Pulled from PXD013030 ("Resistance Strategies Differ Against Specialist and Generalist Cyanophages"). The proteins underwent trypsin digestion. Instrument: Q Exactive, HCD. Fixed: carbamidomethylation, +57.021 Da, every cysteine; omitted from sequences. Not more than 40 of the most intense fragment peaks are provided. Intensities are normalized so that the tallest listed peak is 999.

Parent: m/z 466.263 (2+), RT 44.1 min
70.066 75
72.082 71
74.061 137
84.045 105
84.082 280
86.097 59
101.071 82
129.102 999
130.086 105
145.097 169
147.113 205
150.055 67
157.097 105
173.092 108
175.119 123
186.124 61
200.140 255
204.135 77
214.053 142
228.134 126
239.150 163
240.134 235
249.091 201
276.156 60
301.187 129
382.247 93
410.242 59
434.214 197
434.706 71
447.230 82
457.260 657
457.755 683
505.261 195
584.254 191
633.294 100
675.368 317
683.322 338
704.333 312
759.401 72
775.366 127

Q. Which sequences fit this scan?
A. {"QKGIASAEK": "99%"}

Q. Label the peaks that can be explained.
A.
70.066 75 ?
72.082 71 ?
74.061 137 ?
84.045 105 imm E-H2O
84.082 280 imm K-NH3
86.097 59 imm L/I
101.071 82 a1
129.102 999 y1-H2O
130.086 105 y1-NH3
145.097 169 ?
147.113 205 y1
150.055 67 ?
157.097 105 ?
173.092 108 ?
175.119 123 ?
186.124 61 ?
200.140 255 ?
204.135 77 ?
214.053 142 ?
228.134 126 ?
239.150 163 b2-H2O
240.134 235 b2-NH3
249.091 201 ?
276.156 60 y2
301.187 129 ?
382.247 93 ?
410.242 59 b4-NH3
434.214 197 ?
434.706 71 ?
447.230 82 ?
457.260 657 precursor-H2O 2+
457.755 683 precursor-NH3 2+
505.261 195 y5
584.254 191 ?
633.294 100 ?
675.368 317 y7
683.322 338 ?
704.333 312 ?
759.401 72 ?
775.366 127 ?